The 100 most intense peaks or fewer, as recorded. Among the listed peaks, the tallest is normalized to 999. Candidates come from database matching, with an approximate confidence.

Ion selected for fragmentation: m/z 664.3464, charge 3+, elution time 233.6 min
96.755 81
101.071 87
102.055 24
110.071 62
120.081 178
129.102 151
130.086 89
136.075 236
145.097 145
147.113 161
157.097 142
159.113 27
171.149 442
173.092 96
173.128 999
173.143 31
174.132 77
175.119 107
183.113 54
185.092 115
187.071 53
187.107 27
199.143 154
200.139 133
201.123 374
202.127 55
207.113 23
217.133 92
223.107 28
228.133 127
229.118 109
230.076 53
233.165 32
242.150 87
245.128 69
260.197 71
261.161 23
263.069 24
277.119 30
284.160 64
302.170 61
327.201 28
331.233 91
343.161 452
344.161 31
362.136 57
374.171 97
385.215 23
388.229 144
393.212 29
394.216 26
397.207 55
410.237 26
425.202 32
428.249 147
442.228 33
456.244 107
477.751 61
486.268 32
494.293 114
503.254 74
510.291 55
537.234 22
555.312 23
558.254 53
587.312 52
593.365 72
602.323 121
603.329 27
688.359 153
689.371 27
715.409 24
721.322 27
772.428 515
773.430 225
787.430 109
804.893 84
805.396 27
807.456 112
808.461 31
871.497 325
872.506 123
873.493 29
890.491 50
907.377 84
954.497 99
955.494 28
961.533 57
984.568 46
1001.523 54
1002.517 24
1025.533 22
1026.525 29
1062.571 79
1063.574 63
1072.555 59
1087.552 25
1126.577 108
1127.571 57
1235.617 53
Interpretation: VVPSPFEYADVVTTTTHK
Certainty: highly likely, 90%
Also possible: none close
Chemical formula: C91H139N21O29; Mass error: +6.3 ppm; Matched intensity: 25%; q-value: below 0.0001; Source protein: glycine hydroxymethyltransferase (TRIADDRAFT_53932, B3RMF1); Protein positions: 319-336; Neutral mass: 1990.017 Da; Residues whose order the peaks leave open: P3-S4, P5-E7, D10-V11, T16-H17
Marked peaks:
- 147.113: y1
- 385.215: y3
- 486.268: y4
- 587.312: y5
- 688.359: y6
- 787.430: y7
- 1001.523: y9
- 1072.555: y10
- 1235.617: y11
- 804.893: y14++
- 199.143: b2
- 129.102: y1-H2O
- 130.086: y1-NH3
- 171.149: a2
- 284.160: internal VPS
- 302.170: internal VTT
- 374.171: internal PFE
- 537.234: internal PFEY
- 558.254: internal PSPFE
- 102.055: immonium E
- 110.071: immonium H
- 120.081: immonium F
- 136.075: immonium Y
- 805.396: y14++ 13C
Further peaks fit a co-eluting peptide: LDNLVGIVDVNR [z=2] - y1 175.119, b2 229.118, b3 343.161, y3 388.229, b4 456.244, y4 503.254, b5 555.312, y5 602.323, y6 715.409, y7 772.428, y8 871.497

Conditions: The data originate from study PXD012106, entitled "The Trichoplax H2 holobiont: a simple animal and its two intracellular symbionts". In terms of species, the sample is from Trichoplax sp. H2. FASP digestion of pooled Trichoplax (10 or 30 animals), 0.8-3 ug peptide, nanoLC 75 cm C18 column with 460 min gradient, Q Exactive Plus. Sample conditions: material: whole animals. Enzyme used for proteolysis: trypsin. Fragmentation = HCD.